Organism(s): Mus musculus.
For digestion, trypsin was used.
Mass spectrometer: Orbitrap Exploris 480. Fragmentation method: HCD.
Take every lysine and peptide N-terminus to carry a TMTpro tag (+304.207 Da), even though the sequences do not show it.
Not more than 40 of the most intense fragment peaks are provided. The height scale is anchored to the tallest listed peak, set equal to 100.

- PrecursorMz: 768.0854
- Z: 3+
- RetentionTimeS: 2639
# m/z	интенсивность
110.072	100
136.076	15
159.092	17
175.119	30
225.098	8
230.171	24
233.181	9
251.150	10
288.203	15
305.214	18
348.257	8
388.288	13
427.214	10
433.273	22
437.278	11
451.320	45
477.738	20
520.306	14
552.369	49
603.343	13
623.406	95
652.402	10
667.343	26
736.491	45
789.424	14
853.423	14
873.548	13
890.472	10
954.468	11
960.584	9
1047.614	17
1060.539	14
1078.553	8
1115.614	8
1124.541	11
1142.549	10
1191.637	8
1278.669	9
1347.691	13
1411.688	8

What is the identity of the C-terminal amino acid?
Lysine (K).

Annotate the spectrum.
451.320 y1, 552.369 y2, 623.406 y3, 736.491 y4, 873.548 y5, 437.278 y5²⁺, 960.584 y6, 1047.614 y7, 433.273 b1, 520.306 b2, 667.343 b3, 853.423 b4, 954.468 b5, 1142.549 b7, 603.343 b3-CH4SO, 789.424 b4-CH4SO, 890.472 b5-CH4SO, 1078.553 b7-CH4SO, 1124.541 b7-H2O, 1191.637 b8-CH4SO, 1278.669 b9-CH4SO, 1411.688 b10-H2O, 225.098 internal SH, 251.150 internal HL, 110.072 imm H, 159.092 imm W, 305.214 whole tag

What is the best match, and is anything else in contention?
QSM[Oxidation]WTSTISSHLATK (high, 99%)

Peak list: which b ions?
b1, b2, b3, b4, b5 and b7.

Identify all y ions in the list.
y1, y2, y3, y4, y5, y6 and y7.

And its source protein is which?
Dihydropteridine reductase (Qdpr, Q8BVI4), residues 107 to 121.

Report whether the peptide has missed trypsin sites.
Zero missed sites.